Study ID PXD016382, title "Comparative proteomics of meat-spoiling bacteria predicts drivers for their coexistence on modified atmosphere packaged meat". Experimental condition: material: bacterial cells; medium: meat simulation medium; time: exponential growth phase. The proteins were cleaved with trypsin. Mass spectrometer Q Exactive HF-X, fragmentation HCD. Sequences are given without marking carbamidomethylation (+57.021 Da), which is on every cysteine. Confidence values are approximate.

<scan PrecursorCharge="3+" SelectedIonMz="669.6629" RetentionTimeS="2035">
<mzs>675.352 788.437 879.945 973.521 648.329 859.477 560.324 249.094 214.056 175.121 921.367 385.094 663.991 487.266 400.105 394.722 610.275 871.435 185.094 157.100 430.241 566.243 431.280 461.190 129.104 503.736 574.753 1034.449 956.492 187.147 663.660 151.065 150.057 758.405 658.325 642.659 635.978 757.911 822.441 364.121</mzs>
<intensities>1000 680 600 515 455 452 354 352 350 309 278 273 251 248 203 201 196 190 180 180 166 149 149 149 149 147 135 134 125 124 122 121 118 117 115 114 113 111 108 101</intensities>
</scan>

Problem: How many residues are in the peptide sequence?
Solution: It contains 17 residues.

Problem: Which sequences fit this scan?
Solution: TM(ox)DENKDALNALDEQKR
Assignment confidence: 0.99
Alternative assignments: none close

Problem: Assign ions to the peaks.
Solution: 175.121: y1 | 185.094: b2-CH4SO | 249.094: b2 | 364.121: b3 | 394.722: y6^2 | 430.241: y7^2 | 431.280: y3 | 461.190: b8^2 | 487.266: y8^2 | 560.324: y4 | 566.243: b10-NH3^2 | 574.753: b10^2 | 610.275: b11^2 | 635.978: y16^3 | 648.329: p-CH4SO^3 | 658.325: y5-NH3 | 663.660: p-H2O^3 | 663.991: p-NH3^3 | 675.352: y5 | 757.911: y13^2 | 788.437: y6 | 859.477: y7 | 871.435: y15-NH3^2 | 879.945: y15^2 | 921.367: b8 | 956.492: y8-NH3 | 973.521: y8